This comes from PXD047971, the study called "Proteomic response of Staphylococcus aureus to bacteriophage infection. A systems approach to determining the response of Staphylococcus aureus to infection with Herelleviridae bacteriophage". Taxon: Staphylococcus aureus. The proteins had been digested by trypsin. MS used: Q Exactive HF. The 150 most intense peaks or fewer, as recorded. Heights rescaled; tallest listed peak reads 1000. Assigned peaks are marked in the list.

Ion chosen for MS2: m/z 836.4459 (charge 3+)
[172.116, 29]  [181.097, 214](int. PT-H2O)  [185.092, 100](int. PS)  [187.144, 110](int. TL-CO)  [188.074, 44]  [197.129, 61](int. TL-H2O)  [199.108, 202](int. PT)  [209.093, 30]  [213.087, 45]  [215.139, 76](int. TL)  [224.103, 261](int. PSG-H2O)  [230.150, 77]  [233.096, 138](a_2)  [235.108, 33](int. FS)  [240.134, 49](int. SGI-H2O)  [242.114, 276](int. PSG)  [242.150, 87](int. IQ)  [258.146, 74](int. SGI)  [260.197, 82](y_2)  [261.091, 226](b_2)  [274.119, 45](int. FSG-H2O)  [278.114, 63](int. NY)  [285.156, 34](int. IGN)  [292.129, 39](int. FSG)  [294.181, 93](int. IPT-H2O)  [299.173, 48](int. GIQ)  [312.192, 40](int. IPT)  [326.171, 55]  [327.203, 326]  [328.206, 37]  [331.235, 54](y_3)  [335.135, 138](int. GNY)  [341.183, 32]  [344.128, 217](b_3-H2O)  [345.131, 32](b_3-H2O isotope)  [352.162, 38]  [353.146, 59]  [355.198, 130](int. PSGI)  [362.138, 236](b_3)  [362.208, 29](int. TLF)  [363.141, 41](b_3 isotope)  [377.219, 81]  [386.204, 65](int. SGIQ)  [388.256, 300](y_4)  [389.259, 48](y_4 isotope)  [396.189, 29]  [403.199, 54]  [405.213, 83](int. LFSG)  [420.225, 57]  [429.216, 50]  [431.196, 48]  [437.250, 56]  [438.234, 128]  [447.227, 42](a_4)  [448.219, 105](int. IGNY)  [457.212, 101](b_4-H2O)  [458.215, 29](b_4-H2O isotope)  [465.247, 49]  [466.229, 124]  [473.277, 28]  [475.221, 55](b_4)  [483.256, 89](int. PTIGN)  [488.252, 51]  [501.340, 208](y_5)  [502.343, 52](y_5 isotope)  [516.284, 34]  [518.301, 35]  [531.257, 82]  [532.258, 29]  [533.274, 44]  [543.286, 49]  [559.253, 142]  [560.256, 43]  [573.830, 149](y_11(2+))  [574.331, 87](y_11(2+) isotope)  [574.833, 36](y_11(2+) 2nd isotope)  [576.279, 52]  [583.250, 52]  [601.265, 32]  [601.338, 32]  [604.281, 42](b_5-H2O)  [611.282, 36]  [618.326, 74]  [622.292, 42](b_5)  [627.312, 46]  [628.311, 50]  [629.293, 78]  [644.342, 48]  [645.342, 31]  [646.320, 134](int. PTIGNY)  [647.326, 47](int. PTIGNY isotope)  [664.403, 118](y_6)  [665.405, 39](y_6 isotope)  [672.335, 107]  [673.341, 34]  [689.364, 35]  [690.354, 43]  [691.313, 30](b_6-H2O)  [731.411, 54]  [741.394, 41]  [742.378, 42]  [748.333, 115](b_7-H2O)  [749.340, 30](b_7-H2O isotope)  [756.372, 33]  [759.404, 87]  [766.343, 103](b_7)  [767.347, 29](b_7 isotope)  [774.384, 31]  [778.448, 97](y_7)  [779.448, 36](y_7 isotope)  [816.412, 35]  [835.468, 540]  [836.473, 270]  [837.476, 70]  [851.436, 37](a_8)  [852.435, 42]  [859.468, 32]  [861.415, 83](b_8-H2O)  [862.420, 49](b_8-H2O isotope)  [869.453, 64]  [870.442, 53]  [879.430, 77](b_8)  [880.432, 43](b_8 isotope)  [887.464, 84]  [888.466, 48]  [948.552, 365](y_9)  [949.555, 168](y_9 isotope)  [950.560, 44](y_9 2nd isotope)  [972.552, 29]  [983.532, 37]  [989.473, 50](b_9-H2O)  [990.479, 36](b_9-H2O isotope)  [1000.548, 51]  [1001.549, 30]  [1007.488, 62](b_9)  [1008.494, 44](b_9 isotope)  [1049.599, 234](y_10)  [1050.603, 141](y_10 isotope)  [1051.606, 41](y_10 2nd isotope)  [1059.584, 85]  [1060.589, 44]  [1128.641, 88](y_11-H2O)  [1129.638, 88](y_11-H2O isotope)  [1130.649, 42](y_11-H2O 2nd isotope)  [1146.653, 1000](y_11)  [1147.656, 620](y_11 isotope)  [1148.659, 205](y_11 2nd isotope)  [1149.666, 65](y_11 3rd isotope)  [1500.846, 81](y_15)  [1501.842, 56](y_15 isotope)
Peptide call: METLFSGIQPSGIPTIGNYIGALK (confidence 99%)
Mods: none
Formula: C114H183N27O34S
Precursor mass error: +0.7 ppm
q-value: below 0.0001
Protein: Tryptophan--tRNA ligase (trpS, P67592)
Organism: Staphylococcus aureus